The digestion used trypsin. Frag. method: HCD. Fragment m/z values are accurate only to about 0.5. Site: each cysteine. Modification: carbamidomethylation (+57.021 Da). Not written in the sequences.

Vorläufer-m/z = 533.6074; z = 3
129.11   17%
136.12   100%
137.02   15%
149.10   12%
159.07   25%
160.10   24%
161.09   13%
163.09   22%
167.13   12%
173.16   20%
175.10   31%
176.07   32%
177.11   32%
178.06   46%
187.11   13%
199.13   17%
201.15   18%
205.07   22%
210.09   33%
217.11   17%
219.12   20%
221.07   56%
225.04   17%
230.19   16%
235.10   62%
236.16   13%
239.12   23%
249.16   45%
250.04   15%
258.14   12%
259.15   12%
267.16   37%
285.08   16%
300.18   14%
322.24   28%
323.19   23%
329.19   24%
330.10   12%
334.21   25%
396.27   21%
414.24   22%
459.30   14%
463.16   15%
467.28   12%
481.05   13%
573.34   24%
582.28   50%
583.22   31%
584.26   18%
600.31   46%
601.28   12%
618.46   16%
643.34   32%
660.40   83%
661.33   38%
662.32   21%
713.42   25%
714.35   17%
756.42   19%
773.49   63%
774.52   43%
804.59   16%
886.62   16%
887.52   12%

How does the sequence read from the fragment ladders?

The precursor ion at m/z 533.6074 carries charge 3+, so its neutral mass is 1597.800 Da.

y ions: C-terminus first, starting mass water plus a proton (19.018):
y1 175.10: +156.08 = R
y2 322.24: +147.14 = F
y3 459.30: +137.06 = H
y4 573.34: +114.04 = N
y5 660.40: +87.06 = S
y6 773.49: +113.09 = L/I
y7 886.62: +113.13 = L/I
Between the last y ion and the whole peptide (MH+): 712.19 = residues not identified by this step

b series, read from the N-terminus, beginning at a proton (1.007):
b2 267.16: +266.15 = a mass that would fit E + H
b3 414.24: +147.08 = F
b(n) 600.31: +186.07 = a mass that would fit W, or A + D, or E + G, or S + V
b(n) 713.42: +113.11 = L/I

Combined: (266.15 Da)F(186.07 Da)LLLSNHFR. These steps give only the mass of each gap. Leu and Ile weigh the same, so both are written L.

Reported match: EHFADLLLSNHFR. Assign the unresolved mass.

The gap of 266.15 is EH, calculated 266.102.
The gap of 186.07 is AD, calculated 186.064.
The whole peptide comes to 1597.800 Da, against 1597.800 measured.

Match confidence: near certain
Fragment matches:
175.10: y1
230.19: y3 2+
239.12: a2
249.16: b2-H2O
267.16: b2
322.24: y2
396.27: y10 3+ or b3-H2O
414.24: b3
459.30: y3
467.28: b4-H2O
573.34: y4
582.28: b5-H2O
600.31: b5
601.28: b5 13C
660.40: y5
661.33: y5 13C
713.42: b6
756.42: y6-NH3
773.49: y6
886.62: y7